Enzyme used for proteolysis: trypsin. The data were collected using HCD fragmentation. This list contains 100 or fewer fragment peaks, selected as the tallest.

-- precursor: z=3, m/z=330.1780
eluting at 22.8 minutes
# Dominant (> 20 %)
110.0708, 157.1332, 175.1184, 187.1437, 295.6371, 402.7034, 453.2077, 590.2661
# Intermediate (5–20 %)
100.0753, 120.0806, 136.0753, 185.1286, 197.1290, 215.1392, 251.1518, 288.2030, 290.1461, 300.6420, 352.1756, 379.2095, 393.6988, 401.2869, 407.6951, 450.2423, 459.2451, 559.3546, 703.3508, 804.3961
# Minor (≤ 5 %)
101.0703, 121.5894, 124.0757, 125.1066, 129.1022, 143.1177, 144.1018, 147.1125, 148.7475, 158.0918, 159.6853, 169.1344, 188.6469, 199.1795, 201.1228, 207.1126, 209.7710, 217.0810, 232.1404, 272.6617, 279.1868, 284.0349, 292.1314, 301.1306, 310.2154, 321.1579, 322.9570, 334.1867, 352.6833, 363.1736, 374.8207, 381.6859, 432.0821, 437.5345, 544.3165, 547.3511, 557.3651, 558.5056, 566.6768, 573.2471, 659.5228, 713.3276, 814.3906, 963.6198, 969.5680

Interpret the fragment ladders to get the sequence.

Precursor at m/z 330.1780 and 3+, hence neutral mass 987.512 Da.

Start at 19.018 (water plus a proton) and follow the y series from the C-terminus:
y1 175.1184: +156.1006 = R
y2 290.1461: +115.0277 = D
y3 453.2077: +163.0616 = Y
y4 590.2661: +137.0584 = H
y5 703.3508: +113.0847 = L/I
y6 804.3961: +101.0453 = T
Gap from the last y ion to MH+: 184.12 = perhaps A + L/I (order unknown)

That gives [184.12]TLHYDR; these steps do not settle the rest. Read L as L or I.

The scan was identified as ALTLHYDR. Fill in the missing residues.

184.12 = AL (calculated 184.121)
Calculated mass 987.514 Da; observed 987.512 Da.

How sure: 99%
Fragment ions:
295.6371 y4^2
590.2661 y4
187.1437 internal LT-CO
157.1332 a2
453.2077 y3
402.7034 y6^2
175.1184 y1
110.0708 imm. H
703.3508 y5
352.1756 y5^2
459.2451 y7^2
136.0753 imm. Y
804.3961 y6
215.1392 internal LT
197.1290 internal LT-H2O
290.1461 y2
185.1286 b2
251.1518 internal LH
393.6988 y6-H2O^2
450.2423 y7-H2O^2
158.0918 y1-NH3
301.1306 internal HY